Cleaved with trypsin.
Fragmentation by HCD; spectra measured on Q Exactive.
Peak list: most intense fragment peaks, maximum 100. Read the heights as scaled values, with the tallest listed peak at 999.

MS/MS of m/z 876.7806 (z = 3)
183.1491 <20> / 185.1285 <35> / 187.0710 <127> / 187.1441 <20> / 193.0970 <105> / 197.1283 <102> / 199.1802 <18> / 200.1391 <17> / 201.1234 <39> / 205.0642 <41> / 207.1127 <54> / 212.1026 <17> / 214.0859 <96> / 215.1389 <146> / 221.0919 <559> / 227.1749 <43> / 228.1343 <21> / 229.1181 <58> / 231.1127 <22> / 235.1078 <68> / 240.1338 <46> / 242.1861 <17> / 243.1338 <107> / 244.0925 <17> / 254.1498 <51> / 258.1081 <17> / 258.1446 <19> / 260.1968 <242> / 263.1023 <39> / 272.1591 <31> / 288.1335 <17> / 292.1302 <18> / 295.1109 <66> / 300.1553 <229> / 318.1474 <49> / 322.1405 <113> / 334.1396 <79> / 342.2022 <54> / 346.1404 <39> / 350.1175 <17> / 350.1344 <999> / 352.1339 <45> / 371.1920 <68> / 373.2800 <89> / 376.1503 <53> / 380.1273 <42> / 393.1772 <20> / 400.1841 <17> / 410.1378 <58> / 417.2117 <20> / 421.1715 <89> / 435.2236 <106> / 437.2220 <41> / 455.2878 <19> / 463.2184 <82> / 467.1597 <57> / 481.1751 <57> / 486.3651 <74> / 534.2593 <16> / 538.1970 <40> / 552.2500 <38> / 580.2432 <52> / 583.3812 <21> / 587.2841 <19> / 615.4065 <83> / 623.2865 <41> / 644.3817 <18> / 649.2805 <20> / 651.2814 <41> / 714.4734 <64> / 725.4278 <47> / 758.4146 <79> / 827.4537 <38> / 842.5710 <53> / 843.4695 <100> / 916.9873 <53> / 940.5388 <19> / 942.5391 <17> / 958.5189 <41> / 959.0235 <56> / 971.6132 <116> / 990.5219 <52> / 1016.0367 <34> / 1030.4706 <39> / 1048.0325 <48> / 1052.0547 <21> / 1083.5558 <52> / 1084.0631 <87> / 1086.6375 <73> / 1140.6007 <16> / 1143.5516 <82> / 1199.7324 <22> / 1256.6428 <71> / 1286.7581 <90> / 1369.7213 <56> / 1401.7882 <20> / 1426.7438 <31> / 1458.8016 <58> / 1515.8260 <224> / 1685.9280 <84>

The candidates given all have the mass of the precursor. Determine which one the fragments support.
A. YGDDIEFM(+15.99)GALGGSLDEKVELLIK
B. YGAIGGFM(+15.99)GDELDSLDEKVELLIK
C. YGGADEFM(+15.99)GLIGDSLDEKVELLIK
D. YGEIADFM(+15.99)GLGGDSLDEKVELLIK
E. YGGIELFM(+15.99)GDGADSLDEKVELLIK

D. Count the b and y ions that match: 12 for A, 15 for B, 15 for C, 26 for D and 13 for E.

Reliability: 99%
Peak assignments:
185.1285 internal IA
187.0710 internal GE
187.1441 y3^2
193.0970 a2
199.1802 internal LL-28
201.1234 internal SL
205.0642 internal M(+15.99)G
215.1389 internal EI-28
221.0919 b2
227.1749 internal LL
228.1343 internal GLG
229.1181 internal LD
235.1078 internal DF-28
240.1338 internal EK-18
242.1861 y2-18
243.1338 internal EI
258.1446 internal EK
260.1968 y2
263.1023 internal DF
295.1109 internal FM(+15.99)
300.1553 internal GEI
318.1474 internal M(+15.99)GL
322.1405 a3
334.1396 internal ADF
342.2022 internal VEL
350.1344 b3
352.1339 internal FM(+15.99)G
371.1920 internal GEIA
373.2800 y3
410.1378 internal DFM(+15.99)
435.2236 a4
455.2878 internal VELL
463.2184 b4
467.1597 internal DFM(+15.99)G
481.1751 internal ADFM(+15.99)
486.3651 y4
534.2593 b5
615.4065 y5
649.2805 b6
714.4734 y6
758.4146 y14^2
842.5710 y7
843.4695 y16^2
916.9873 y17^2
958.5189 y18-64^2
959.0235 y18-64^2 isotope
971.6132 y8
990.5219 y18^2
1016.0367 y19-64^2
1048.0325 y19^2
1083.5558 y20^2
1084.0631 y20^2 isotope
1086.6375 y9
1199.7324 y10
1286.7581 y11
1401.7882 y12
1458.8016 y13
1515.8260 y14
1685.9280 y16